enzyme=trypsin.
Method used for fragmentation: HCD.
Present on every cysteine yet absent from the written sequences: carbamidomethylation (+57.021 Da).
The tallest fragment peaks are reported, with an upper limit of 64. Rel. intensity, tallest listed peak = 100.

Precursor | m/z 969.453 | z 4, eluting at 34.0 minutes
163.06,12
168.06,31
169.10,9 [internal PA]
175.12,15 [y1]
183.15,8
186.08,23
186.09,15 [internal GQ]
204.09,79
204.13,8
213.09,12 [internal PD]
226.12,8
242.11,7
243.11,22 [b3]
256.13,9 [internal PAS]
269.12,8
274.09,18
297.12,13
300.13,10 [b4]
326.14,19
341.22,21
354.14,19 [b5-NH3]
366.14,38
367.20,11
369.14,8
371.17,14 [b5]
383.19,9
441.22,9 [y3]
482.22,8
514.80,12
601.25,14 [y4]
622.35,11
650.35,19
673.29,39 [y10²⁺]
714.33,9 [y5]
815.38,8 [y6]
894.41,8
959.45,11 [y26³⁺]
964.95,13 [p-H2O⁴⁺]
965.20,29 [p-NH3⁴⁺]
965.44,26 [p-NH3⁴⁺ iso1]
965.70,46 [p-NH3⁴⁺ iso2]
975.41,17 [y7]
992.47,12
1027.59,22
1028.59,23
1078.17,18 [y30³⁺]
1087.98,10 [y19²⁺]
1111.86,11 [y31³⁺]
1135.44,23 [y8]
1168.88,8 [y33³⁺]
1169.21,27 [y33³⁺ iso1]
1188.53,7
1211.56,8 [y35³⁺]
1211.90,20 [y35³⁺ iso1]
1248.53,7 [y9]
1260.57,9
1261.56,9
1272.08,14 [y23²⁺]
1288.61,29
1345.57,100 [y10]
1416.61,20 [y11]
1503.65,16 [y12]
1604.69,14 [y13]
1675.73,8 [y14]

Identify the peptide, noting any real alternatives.
GGQGAGNTGGLEPVHPASLPDSSLATSAPLCCTLCHER
Match confidence: very high
Not ruled out: none

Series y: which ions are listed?
y1, y3, y4, y5, y6, y7, y8, y9, y10, y11, y12, y13, y14, y19, y23, y26, y30, y31, y33 and y35.